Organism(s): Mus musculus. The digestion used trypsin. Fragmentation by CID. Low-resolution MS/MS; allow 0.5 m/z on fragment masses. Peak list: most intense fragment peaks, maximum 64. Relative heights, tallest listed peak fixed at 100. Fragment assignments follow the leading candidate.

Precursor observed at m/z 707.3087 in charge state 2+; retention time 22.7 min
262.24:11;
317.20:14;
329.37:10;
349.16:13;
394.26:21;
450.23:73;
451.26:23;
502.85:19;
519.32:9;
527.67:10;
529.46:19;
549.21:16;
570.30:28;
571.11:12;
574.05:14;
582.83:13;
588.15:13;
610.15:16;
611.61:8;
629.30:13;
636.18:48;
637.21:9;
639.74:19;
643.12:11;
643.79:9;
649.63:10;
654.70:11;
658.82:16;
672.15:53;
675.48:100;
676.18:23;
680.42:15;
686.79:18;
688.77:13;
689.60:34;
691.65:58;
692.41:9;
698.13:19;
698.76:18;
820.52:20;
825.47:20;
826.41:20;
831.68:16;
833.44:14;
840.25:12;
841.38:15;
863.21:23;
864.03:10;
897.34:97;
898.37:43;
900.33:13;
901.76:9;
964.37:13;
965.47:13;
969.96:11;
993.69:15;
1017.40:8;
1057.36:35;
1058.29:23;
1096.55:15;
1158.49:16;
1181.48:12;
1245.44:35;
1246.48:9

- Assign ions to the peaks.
  349.16 y3; 450.23 y4; 451.26 y4 13C; 549.21 y5; 574.05 b6; 636.18 y6; 637.21 y6 13C; 672.15 y13++; 698.13 p-H2O++; 840.25 y8; 897.34 y9; 898.37 y9 13C; 964.37 b10; 1057.36 y10; 1058.29 y10 13C; 1158.49 y11; 1245.44 y12; 1246.48 y12 13C

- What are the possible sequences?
  - APSTC(+57.02)GGM(+15.99)SVTSSR: confident